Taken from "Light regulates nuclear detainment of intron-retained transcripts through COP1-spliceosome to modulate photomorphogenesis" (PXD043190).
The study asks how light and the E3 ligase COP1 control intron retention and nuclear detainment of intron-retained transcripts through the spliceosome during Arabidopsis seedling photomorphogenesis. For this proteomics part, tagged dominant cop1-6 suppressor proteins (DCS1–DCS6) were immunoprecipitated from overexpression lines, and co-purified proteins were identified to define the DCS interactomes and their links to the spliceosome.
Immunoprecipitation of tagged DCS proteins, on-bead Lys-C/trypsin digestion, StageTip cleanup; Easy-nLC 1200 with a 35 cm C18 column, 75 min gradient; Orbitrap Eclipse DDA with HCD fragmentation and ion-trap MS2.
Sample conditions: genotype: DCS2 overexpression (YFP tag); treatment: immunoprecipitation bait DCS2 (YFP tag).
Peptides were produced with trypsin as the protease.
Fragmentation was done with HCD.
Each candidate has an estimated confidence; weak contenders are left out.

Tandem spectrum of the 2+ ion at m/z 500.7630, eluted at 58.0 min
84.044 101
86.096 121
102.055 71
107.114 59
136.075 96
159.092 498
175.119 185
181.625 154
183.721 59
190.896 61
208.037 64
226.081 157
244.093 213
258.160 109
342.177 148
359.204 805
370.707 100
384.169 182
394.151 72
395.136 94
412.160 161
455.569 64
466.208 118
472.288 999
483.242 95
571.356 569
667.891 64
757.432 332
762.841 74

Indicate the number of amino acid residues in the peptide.
Residues: 8.

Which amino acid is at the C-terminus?
Residue: arginine (R).

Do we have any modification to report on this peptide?
No, none.

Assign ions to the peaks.
y(1) +R = 175.119; y(3) +PS = 359.204; y(4) +L = 472.288; y(5) +V = 571.356; y(6) +W = 757.432; b(2) +EN = 244.093; y(3)-NH3 = 342.177; y(6)-NH3++ = 370.707; b(2)-H2O = 226.081; b(3)-H2O = 412.160; a(1) = 102.055; imm(E-H2O) = 84.044; imm(L/I) = 86.096; imm(W) = 159.092

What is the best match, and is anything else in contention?
ENWVLPSR
Assignment confidence: 99%
Alternatives: nothing close

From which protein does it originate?
Alpha-glucan water dikinase 1, chloroplastic (GWD1, Q9SAC6), residues 130 to 137 (other genes whose proteins hold it: 2).

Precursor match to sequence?
Calculated m/z 500.7642 implies an error of -2.3 ppm.